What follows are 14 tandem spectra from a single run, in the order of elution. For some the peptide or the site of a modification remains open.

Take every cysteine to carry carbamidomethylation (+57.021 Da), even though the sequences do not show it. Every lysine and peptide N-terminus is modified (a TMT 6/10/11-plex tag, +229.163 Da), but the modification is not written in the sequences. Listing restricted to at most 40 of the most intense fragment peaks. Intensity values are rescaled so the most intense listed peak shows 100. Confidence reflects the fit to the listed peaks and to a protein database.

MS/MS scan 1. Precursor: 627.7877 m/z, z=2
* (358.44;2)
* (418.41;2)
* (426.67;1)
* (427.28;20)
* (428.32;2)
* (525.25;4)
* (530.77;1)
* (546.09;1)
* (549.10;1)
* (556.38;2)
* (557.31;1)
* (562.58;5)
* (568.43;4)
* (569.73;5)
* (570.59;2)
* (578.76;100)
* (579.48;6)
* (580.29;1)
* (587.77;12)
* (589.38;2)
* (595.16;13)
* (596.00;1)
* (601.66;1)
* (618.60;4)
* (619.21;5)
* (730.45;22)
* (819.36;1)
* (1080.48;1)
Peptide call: QS(ph)PSQNER, confident
Precursor error: +0.3 ppm; Intensity explained: 66%
Peak identities:
427.28 → b2-H3PO4
428.32 → b2-H3PO4 isotope
525.25 → b2
578.76 → p-H3PO4^2
730.45 → y6

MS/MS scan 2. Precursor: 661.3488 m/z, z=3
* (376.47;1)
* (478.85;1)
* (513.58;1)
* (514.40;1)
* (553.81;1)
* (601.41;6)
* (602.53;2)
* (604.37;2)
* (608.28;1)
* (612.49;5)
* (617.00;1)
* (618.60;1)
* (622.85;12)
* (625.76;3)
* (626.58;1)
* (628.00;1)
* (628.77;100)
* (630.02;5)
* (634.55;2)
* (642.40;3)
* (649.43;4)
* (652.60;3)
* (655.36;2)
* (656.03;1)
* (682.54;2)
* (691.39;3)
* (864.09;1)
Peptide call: S(ph)KSDNSSHPQK, unlikely; or SKS(ph)DNSSHPQK, unlikely; or SKSDNS(ph)SHPQK, unlikely; or SKSDNSS(ph)HPQK, unlikely
The fragments leave the site open.
Peak identities under the best match:
601.41 → y3
602.53 → y3 isotope
622.85 → b7^2
628.77 → p-H3PO4^3
642.40 → b8-H3PO4^2
655.36 → p-H2O^3

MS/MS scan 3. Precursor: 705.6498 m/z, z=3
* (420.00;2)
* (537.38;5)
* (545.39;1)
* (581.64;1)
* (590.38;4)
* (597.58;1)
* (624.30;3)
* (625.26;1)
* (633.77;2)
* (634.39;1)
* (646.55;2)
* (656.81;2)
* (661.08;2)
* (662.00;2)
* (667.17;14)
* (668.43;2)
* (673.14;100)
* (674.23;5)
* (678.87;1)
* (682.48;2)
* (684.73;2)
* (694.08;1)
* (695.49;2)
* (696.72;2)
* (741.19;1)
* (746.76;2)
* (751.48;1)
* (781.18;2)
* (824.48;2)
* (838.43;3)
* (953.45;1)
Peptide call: VSEHSS(ph)PEEEASPHQR, possible; or VSEHS(ph)SPEEEASPHQR, possible
The fragments leave the site open.
Peak identities under the best match:
420.00 → b6-H3PO4^2
537.38 → y4
590.38 → y10^2
624.30 → y5
625.26 → y5 isotope
673.14 → p-H3PO4^3
695.49 → y6
746.76 → b11^2

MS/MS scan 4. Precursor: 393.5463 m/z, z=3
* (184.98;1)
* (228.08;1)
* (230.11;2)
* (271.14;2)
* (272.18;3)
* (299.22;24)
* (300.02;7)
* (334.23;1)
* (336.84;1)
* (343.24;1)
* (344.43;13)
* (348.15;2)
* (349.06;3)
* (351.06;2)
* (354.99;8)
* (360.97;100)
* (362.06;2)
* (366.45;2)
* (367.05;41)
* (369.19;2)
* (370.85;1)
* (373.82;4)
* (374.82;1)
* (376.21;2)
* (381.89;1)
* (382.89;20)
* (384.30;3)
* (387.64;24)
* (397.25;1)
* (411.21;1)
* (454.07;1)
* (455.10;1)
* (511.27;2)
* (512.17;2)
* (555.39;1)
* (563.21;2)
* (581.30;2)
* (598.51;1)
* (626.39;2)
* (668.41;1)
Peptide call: S(ph)PSGLRPR, probable
Precursor error: -0.1 ppm; Intensity explained: 66%
Peak identities:
272.18 → y2
360.97 → p-H3PO4^3
367.05 → b5-H2O^2
369.19 → a1
382.89 → y7-H2O^2
387.64 → p-H2O^3
581.30 → b3

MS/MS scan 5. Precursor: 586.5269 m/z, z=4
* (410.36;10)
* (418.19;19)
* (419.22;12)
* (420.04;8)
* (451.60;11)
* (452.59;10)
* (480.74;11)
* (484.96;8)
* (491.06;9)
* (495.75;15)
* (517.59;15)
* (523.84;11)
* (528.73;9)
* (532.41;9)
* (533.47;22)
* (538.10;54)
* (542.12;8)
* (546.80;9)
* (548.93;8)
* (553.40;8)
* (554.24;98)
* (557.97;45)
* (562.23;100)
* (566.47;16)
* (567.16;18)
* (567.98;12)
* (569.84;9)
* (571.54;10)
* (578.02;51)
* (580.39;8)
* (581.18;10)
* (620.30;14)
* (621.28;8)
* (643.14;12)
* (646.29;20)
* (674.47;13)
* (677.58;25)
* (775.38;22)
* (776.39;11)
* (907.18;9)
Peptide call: GTDDS(ph)PKNSQEDLQDR, likely; or GT(ph)DDSPKNSQEDLQDR, unlikely
The fragments leave the site open.
Peak identities under the best match:
418.19 → y3
495.75 → y8^2
562.23 → p-H3PO4^4
571.54 → b7-H3PO4^2
620.30 → b7^2 or y14-H3PO4^3
646.29 → y5
677.58 → b8^2
775.38 → y6
776.39 → y6 isotope
907.18 → b12^2

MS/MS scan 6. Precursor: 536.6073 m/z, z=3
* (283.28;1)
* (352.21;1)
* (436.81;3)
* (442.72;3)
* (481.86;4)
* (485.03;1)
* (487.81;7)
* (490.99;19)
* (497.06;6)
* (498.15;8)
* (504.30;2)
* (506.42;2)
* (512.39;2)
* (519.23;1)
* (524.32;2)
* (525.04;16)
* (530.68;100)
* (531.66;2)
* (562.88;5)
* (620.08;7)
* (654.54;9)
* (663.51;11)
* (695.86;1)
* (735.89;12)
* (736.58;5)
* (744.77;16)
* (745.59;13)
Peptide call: S(ph)KEQLNSYT, probable; or SKEQLNS(ph)YT, unlikely
The fragments leave the site open.
Precursor error: -0.5 ppm; Intensity explained: 63%
Peak identities under the best match:
506.42 → b4^2
530.68 → p-H2O^3
562.88 → b5^2
620.08 → b6^2
654.54 → b7-H2O^2
663.51 → b7^2
735.89 → b8-H2O^2
744.77 → b8^2

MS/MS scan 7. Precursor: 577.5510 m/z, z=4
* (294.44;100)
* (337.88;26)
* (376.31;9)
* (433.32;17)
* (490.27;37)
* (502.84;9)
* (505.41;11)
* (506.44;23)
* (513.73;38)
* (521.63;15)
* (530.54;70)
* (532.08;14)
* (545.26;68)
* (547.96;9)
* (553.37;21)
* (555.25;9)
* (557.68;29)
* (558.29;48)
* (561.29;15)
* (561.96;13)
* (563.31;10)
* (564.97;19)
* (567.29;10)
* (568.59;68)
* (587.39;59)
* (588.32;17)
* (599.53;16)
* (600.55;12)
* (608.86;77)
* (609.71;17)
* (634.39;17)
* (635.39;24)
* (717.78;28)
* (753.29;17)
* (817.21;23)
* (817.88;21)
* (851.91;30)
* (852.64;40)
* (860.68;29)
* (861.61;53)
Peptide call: KDSGSSS(ph)VFAESPGGK, unlikely; or KDSGSS(ph)SVFAESPGGK, unlikely; or KDSGS(ph)SSVFAESPGGK, unlikely; or KDS(ph)GSSSVFAESPGGK, unlikely
The fragments leave the site open.
Peak identities under the best match:
294.44 → b1^2 or y4^2
337.88 → y5^2
376.31 → y1
433.32 → y2
490.27 → y3
545.26 → b7-H3PO4^2
553.37 → p-H3PO4^4
561.29 → y9^2
587.39 → y4 or b1
717.78 → b9^2
753.29 → b10^2
817.88 → b11^2
851.91 → b12-H2O^2 or y15-H2O^2

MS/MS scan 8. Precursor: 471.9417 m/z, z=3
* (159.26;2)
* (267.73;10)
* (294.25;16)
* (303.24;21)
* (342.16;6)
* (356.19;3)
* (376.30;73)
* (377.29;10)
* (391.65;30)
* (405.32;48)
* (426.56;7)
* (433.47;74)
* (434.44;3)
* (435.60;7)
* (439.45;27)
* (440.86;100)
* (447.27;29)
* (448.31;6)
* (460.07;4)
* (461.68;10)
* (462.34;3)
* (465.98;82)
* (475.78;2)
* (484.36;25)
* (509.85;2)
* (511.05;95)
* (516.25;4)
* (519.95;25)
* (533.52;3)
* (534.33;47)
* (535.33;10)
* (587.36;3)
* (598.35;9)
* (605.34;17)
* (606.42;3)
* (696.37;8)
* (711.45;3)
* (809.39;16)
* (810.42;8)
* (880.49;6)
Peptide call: SLS(ph)VIASAK, likely; or S(ph)LSVIASAK, unlikely
The fragments leave the site open.
Peak identities under the best match:
267.73 → y3^2
294.25 → y4-H2O^2
303.24 → y4^2
356.19 → b5-H3PO4^2
376.30 → y1
377.29 → y1 isotope
391.65 → b6-H3PO4^2
405.32 → b5^2
439.45 → p-H3PO4^3
440.86 → b6^2
447.27 → y2
448.31 → y2 isotope
465.98 → p-H2O^3
484.36 → b7^2
511.05 → b8-H2O^2
516.25 → y3-H2O
519.95 → b8^2
534.33 → y3
535.33 → y3 isotope
587.36 → y4-H2O
598.35 → b4-H3PO4
605.34 → y4
606.42 → y4 isotope
696.37 → b4
711.45 → b5-H3PO4
809.39 → b5
810.42 → b5 isotope
880.49 → b6

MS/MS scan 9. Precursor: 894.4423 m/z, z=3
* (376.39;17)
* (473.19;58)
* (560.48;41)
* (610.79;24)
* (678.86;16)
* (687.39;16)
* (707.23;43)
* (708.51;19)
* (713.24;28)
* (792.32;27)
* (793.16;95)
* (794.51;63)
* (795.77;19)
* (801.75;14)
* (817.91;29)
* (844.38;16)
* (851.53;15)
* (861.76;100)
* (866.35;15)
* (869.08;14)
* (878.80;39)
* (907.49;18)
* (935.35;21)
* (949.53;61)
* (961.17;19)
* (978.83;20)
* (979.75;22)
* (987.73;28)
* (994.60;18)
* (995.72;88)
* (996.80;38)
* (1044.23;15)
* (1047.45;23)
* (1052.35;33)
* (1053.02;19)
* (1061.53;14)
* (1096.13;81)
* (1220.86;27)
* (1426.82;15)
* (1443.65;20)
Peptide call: HEGLAET(ph)PETSPESLSFSPK, likely; or HEGLAETPETS(ph)PESLSFSPK, unlikely
The fragments leave the site open.
Peak identities under the best match:
376.39 → y1
473.19 → y2
560.48 → y3
610.79 → y9^2
678.86 → b10-H2O^2
707.23 → y4
794.51 → y5
795.77 → b13-H3PO4^2
817.91 → y13^2
844.38 → b13^2
861.76 → p-H3PO4^3
866.35 → b6
878.80 → b14-H2O^2
907.49 → y6
935.35 → b15-H2O^2
949.53 → b7-H3PO4
994.60 → y7
1047.45 → b7
1061.53 → b17^2
1096.13 → b18-H2O^2
1220.86 → y9
1443.65 → b11-H2O

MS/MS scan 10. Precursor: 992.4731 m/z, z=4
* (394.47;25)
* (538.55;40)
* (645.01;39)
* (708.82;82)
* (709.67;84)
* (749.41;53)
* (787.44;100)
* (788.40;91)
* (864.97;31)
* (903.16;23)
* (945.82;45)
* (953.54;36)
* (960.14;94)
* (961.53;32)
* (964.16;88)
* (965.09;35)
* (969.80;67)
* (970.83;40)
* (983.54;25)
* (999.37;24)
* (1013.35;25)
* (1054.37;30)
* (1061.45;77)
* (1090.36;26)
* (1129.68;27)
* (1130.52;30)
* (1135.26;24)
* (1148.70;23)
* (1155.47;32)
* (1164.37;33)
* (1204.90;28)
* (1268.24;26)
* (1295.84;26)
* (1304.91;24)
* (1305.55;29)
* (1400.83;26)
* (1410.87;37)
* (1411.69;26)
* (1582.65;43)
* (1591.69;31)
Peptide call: REESPMDVDQPS(ph)PSAQDTQSIVISDGTPQGEK, possible; or REESPMDVDQPSPS(ph)AQDTQSIVISDGTPQGEK, unlikely
The fragments leave the site open.
Peak identities under the best match:
394.47 → y5^2
645.01 → b9^2
708.82 → b10^2
787.44 → y5
983.54 → b16-H3PO4^2
1090.36 → b17^2
1129.68 → y9-H2O
1135.26 → y20-H2O^2
1155.47 → b19-H3PO4^2 or b8-H2O
1204.90 → b19^2
1295.84 → b21-H2O^2
1304.91 → b21^2
1305.55 → b22-H3PO4^2
1410.87 → b23^2
1582.65 → b12-H3PO4

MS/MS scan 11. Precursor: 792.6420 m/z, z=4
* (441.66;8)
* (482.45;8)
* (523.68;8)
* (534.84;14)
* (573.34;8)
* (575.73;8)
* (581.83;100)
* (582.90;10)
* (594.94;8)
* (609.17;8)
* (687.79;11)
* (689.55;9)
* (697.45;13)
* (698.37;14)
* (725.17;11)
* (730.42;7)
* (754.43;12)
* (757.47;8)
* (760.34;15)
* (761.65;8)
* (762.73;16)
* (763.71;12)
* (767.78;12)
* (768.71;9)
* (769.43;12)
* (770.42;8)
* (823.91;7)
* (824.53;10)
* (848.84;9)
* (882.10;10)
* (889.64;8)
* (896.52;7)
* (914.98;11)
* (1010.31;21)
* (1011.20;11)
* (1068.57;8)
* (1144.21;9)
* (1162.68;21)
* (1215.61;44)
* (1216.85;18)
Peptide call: LGPPSS(ph)PSAADKEENPAVLAESCFR, possible; or LGPPSSPS(ph)AADKEENPAVLAESCFR, unlikely; or LGPPS(ph)SPSAADKEENPAVLAESCFR, unlikely
The fragments leave the site open.
Peak identities under the best match:
482.45 → y3
575.73 → y10^2
698.37 → y5
761.65 → y13^2
769.43 → y6
1010.31 → b15^2
1068.57 → y17^2

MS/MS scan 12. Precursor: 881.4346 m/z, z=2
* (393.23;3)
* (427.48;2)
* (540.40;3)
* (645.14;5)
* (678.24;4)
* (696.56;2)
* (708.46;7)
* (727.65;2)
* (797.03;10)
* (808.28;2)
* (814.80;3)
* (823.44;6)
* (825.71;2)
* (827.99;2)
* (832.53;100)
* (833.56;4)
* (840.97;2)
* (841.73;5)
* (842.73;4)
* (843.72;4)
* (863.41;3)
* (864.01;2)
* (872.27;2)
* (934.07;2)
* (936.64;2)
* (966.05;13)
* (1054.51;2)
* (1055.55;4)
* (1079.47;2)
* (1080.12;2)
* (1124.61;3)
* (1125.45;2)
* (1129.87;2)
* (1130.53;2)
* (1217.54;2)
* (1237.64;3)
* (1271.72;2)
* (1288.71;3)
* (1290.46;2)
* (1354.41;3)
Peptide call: AGS(ph)ISTLDSLDFAR, probable
Precursor error: -0.1 ppm; Intensity explained: 61%
Peak identities:
393.23 → y3
427.48 → b3-H3PO4
540.40 → b4-H3PO4
708.46 → y6
808.28 → b6-H2O
823.44 → y7
832.53 → p-H3PO4^2
841.73 → b7-H3PO4
1054.51 → b8
1124.61 → y10
1125.45 → y10 isotope
1237.64 → y11
1271.72 → b11-H3PO4

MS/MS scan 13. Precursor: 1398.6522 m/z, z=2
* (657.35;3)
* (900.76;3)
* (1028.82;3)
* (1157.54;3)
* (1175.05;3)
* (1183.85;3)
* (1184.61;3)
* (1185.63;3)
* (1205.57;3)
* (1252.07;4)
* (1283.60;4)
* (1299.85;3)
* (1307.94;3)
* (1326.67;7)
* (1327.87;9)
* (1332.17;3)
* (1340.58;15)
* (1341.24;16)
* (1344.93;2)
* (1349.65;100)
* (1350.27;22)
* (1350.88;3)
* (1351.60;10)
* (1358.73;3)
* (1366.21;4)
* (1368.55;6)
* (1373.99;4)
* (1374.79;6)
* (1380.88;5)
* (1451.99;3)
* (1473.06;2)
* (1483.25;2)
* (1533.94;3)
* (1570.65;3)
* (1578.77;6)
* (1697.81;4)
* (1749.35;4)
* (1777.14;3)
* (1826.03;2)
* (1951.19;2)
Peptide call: VAELEEEQS(ph)QGSSSYSDWVK, possible; or VAELEEEQSQGSSSYS(ph)DWVK, unlikely; or VAELEEEQSQGSS(ph)SYSDWVK, unlikely; or VAELEEEQSQGSSS(ph)YSDWVK, unlikely
The fragments leave the site open.
Peak identities under the best match:
1157.54 → b8
1326.67 → y10-H2O
1327.87 → y10-NH3
1349.65 → p-H3PO4^2
1578.77 → b12-H2O

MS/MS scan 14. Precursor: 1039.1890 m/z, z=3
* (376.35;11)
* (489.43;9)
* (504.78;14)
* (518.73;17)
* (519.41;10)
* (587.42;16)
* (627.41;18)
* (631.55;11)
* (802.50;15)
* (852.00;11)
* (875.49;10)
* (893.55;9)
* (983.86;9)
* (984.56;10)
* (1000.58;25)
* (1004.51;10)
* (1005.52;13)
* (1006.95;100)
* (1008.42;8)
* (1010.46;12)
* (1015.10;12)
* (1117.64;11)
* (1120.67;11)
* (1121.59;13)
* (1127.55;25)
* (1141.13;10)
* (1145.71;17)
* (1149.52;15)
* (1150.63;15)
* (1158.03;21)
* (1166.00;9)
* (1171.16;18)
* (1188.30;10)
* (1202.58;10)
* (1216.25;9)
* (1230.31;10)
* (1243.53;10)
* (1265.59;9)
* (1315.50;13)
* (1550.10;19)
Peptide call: IEDSQPHIPLIDDT(ph)DLEEDAALK, confident
Precursor error: +1.2 ppm; Intensity explained: 45%
Peak identities:
376.35 → y1
489.43 → y2
587.42 → b3
631.55 → y4
802.50 → b5
852.00 → b13^2
875.49 → y6
893.55 → b14-H3PO4^2
983.86 → y15^2
1004.51 → y7
1006.95 → p-H3PO4^3
1117.64 → y8
1158.03 → y18^2
1216.25 → y20-H3PO4^2
1243.53 → b19^2
1265.59 → y20^2 or b21-H3PO4^2

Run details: The material is from Mus musculus. Striatum lysed in RIPA, acetone precipitated, reduced/alkylated, trypsin digested, TMT labelled and pooled; phosphopeptides enriched with Fe-NTA; nanoLC on PepMap C18 (240 min gradient), Orbitrap Fusion SPS-MS3. Sample conditions: material: striatum; treatment: L-DOPA; extract: phosphopeptide enrichment (Fe-NTA). Peptides were generated by digestion with trypsin. Precursors were fragmented using CID; instrument: Orbitrap Fusion. Fragment tolerance: 0.5 m/z.